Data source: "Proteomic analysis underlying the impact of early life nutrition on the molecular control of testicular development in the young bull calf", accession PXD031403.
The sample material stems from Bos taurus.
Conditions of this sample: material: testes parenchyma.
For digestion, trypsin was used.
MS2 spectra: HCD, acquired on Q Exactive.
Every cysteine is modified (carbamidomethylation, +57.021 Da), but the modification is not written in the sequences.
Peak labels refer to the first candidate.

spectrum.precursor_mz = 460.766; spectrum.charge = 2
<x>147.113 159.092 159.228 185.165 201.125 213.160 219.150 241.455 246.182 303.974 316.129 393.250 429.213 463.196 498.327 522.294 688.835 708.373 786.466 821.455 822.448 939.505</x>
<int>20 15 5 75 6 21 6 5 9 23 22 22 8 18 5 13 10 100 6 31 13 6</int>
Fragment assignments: 147.11 (y1 +K), 246.18 (y2 +V), 393.25 (y3 +F), 522.29 (y4 +E), 708.37 (y5 +W), 821.46 (y6 +L), 213.16 (b2 +VL), 185.17 (a2), 316.13 (internal WE), 429.21 (internal LWE), 463.20 (internal WEF), 159.09 (immonium W)
Candidate peptides:
1) VLWEFVK	0.99
Modified residues: none | Formula: C47H69N9O10 | Calculated mass: 919.5167 Da | Source protein: Ig-like domain-containing protein (LOC512286, A0AAF6DM70) | Neutral mass: 919.517 Da | Order not fixed by the main ion series: none